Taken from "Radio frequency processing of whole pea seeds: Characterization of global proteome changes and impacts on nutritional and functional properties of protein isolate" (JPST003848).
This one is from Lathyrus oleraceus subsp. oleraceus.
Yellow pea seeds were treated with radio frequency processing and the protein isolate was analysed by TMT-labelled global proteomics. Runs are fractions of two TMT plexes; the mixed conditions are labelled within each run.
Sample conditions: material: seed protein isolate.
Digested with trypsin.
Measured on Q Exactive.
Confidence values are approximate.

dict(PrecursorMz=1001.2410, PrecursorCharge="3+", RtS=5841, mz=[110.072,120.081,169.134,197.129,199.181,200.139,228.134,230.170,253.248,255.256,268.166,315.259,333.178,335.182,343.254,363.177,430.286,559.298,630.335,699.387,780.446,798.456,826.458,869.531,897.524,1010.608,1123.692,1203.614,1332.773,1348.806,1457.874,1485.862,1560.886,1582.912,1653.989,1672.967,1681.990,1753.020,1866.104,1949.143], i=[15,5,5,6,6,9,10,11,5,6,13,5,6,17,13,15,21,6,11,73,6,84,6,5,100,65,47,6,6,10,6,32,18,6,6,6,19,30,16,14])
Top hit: [+229.1629]-LSPGDVVIIPAGHPVAITASSNLNLLGF
Match confidence: probable
Mods: a TMT 6/10/11-plex tag on the N-terminus
Molecular formula: C135[13C]4H226N33[15N]O39
Monoisotopic mass: 3000.6851 Da
Precursor mass error: +5.4 ppm
Backbone bonds with an ion: 13 of 27
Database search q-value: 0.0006
Organism: Pisum sativum
Precursor neutral mass: 3000.701 Da
Specificity: one end was not made by the enzyme
Fragment matches:
- 343.25: b1
- 430.29: b2
- 699.39: b5
- 798.46: b6
- 897.52: b7
- 1010.61: b8
- 1123.69: b9
- 1348.81: b12
- 1485.86: b13
- 1582.91: b14
- 1681.99: b15
- 1753.02: b16
- 1866.10: b17
- 780.45: b6-H2O
- 1949.14: b18-H2O
- 315.26: a1
- 869.53: a7
- 1457.87: a13
- 1653.99: a15
- 169.13: int PV-CO
- 197.13: int PV
- 200.14: int NL-CO
- 228.13: int NL
- 268.17: int PVA
- 363.18: int PAGH
- 559.30: int PAGHPV
- 110.07: Imm-H
- 120.08: Imm-F
- 230.17: whole tag